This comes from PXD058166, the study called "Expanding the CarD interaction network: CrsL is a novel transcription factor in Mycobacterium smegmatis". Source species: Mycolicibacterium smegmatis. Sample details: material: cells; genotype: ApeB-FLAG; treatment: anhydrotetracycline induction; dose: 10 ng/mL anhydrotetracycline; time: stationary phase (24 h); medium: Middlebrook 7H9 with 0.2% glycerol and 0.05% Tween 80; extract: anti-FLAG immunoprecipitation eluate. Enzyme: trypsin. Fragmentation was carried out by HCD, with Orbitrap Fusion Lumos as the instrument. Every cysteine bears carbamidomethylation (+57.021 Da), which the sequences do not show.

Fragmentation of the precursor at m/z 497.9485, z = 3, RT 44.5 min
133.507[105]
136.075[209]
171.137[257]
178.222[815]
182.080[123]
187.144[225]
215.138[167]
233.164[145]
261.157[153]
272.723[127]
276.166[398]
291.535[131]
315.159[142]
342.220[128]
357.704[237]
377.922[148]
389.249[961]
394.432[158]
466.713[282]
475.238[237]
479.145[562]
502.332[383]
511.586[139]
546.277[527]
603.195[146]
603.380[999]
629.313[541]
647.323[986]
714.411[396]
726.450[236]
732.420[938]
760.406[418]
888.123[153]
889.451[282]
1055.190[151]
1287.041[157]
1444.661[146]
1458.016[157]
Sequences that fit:
#1 RFNGATLETLLTR [0.99]
Formula: C65H110N20O20
Monoisotopic mass: 1490.8205 Da
Bonds covered: 8 of 12
Protein: Protein translocase subunit SecA 1 (secA1, P71533)
Position in protein: 590-602
Neutral mass: 1490.824 Da
Order taken from the database: R1-G4, T12-R13
What each peak is: 187.144 = int TL-CO; 215.138 = int TL; 276.166 = y2+; 315.159 = b6-H2O++; 389.249 = y3+; 475.238 = b4+; 502.332 = y4+; 546.277 = b5+; 603.380 = y5+; 629.313 = b6-H2O+; 647.323 = b6+; 714.411 = y6-H2O+; 732.420 = y6+; 760.406 = b7+; 889.451 = b8+